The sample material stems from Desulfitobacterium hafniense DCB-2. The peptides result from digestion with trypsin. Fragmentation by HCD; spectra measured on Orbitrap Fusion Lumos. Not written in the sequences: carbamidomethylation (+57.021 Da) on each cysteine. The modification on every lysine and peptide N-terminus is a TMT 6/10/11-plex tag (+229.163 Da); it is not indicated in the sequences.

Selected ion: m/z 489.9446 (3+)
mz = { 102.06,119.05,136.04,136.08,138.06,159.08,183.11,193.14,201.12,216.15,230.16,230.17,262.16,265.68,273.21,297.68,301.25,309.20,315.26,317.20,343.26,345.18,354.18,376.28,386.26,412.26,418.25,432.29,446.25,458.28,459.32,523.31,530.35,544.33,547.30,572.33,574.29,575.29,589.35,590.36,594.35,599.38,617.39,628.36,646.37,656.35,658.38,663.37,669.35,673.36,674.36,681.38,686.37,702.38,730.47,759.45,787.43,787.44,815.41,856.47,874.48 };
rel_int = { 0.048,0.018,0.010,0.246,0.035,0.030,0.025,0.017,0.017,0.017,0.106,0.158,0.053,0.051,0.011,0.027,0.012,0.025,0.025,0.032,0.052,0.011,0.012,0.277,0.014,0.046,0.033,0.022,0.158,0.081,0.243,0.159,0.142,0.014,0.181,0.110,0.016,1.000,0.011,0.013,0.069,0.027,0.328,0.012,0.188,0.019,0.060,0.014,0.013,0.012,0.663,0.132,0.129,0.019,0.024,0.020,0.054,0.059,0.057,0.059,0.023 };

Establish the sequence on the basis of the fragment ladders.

The precursor appears at m/z 489.9446 with charge 3+; its neutral mass is 1466.812 Da.

y series from the C-terminal end, starting value H2O + H+ (19.018):
y1 376.28: +357.26 = K(+229.16)
y2 523.31: +147.03 = M(+15.99)
y3 594.35: +71.04 = A
y4 681.38: +87.03 = S
From the end of the y ladder to the whole peptide (MH+): 786.44 = a gap that this step does not resolve

b ladder (N-terminus first), start = proton (1.007):
b1 317.20: +316.19 = S with the terminal +229.16
b2 446.25: +129.05 = E
b3 575.29: +129.04 = E
b4 674.36: +99.07 = V
b5 787.44: +113.08 = L/I
b6 874.48: +87.04 = S
Subtract the last b ion from the whole peptide (MH+, less water): 575.33 = a gap that this step does not resolve

The match is SEEVISAM(ox)K (calculated mass 1466.806 Da). Note that the steps do not separate L from I.

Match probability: 0.99
Fragment annotation: 102.06 is immonium E | 159.08 is internal SA | 183.11 is internal IS-H2O | 201.12 is internal IS | 230.16 is y2-CH4SO 2+ | 230.17 is cleaved tag | 262.16 is y2 2+ | 265.68 is y3-CH4SO 2+ | 297.68 is y3 2+ | 317.20 is b1 | 376.28 is y1 | 418.25 is a2 | 446.25 is b2 | 459.32 is y2-CH4SO | 523.31 is y2 | 530.35 is y3-CH4SO | 547.30 is a3 | 575.29 is b3 | 594.35 is y3 | 617.39 is y4-CH4SO | 646.37 is a4 | 656.35 is b4-H2O | 663.37 is y4-H2O | 674.36 is b4 | 681.38 is y4 | 730.47 is y5-CH4SO | 759.45 is a5 | 787.44 is b5 | 856.47 is b6-H2O | 874.48 is b6